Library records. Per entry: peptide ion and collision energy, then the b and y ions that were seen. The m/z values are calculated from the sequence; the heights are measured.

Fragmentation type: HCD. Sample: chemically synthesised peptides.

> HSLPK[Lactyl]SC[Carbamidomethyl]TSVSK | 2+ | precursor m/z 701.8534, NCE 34
    234.145; 100 [y(2)]
    225.098; 85 [b(2)]
    147.113; 41 [y(1)]
    338.182; 29 [b(3)]
    333.213; 18 [y(3)]

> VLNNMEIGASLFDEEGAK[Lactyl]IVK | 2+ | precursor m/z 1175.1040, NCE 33
    213.160; 100 [b(2)]
    572.286; 84 [b(5)]
    147.113; 65 [y(1)]
    441.246; 58 [b(4)]
    359.265; 57 [y(3)]
    1289.656; 57 [b(12)]
    327.203; 54 [b(3)]
    246.181; 54 [y(2)]

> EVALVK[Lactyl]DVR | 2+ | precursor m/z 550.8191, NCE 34
    688.399; 100 [y(5)]
    872.520; 96 [y(7)]
    274.187; 88 [y(2)]
    175.119; 84 [y(1)]
    589.330; 72 [y(4)]
    229.118; 49 [b(2)]
    801.483; 49 [y(6)]
    300.155; 22 [b(3)]
    389.214; 16 [y(3)]
    344.703; 10 [y(5)^2]
    413.239; 7 [b(4)]
    401.245; 3 [y(6)^2]
    295.169; 3 [y(4)^2]

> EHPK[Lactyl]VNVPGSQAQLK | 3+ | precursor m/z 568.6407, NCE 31
    828.457; 100 [y(8)]
    414.732; 94 [y(8)^2]
    777.389; 51 [b(6)]
    876.457; 22 [b(7)]
    663.346; 19 [b(5)]
    389.198; 15 [b(6)^2]
    564.278; 13 [b(4)]
    674.383; 13 [y(6)]
    267.109; 12 [b(2)]
    459.293; 10 [y(4)]
    147.113; 9 [y(1)]
    438.732; 8 [b(7)^2]
    260.197; 7 [y(2)]
    779.405; 6 [b(14)^2]
    282.642; 6 [b(4)^2]
    388.255; 5 [y(3)]
    587.351; 4 [y(5)]
    332.177; 4 [b(5)^2]
    364.162; 4 [b(3)]
    464.267; 1 [y(9)^2]
    337.695; 1 [y(6)^2]
    1140.637; 1 [y(11)]
    294.179; 1 [y(5)^2]
    722.863; 1 [b(13)^2]
    623.315; 1 [b(11)^2]
    719.407; 1 [y(13)^2]
    1245.622; 1 [b(11)]
    927.526; 1 [y(9)]
    1041.569; 1 [y(10)]

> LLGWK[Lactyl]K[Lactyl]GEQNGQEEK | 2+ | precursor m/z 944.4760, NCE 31
    1018.444; 100 [y(9)]
    1218.560; 65 [y(10)]
    704.321; 34 [y(6)]
    1418.676; 34 [y(11)]
    927.530; 33 [b(7)]
    709.842; 27 [y(11)^2]
    147.113; 25 [y(1)]
    227.175; 22 [b(2)]
    590.278; 20 [y(5)]
    1661.777; 18 [y(13)]
    276.155; 17 [y(2)]
    670.392; 16 [b(5)]
    961.422; 15 [y(8)]
    405.198; 13 [y(3)]
    831.392; 12 [y(13)^2]
    470.276; 10 [b(4)]
    284.197; 9 [b(3)]
    870.508; 6 [b(6)]
    832.380; 6 [y(7)]
    1056.572; 4 [b(8)]
    802.881; 2 [y(12)^2]
    1741.839; 2 [b(14)]
    806.902; 1 [b(13)^2]
    1604.755; 1 [y(12)]
    887.934; 1 [y(14)^2]
    1612.797; 1 [b(13)]

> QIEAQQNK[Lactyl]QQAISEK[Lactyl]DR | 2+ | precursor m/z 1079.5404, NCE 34
    706.337; 100 [y(5)]
    175.119; 75 [y(1)]
    1460.734; 49 [y(11)]
    1146.575; 46 [y(9)]
    1018.516; 45 [y(8)]
    890.458; 41 [y(7)]
    1588.792; 29 [y(12)]
    490.262; 24 [y(3)]
    371.193; 20 [b(3)]
    819.421; 20 [y(6)]
    1346.691; 18 [y(10)]

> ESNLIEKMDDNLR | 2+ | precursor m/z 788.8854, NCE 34
    175.119; 100 [y(1)]
    217.082; 69 [b(2)]
    632.300; 44 [y(5)]
    288.203; 24 [y(2)]
    444.209; 15 [b(4)]
    763.340; 14 [y(6)]
    1133.562; 13 [y(9)]
    1020.478; 12 [y(8)]
    331.125; 8 [b(3)]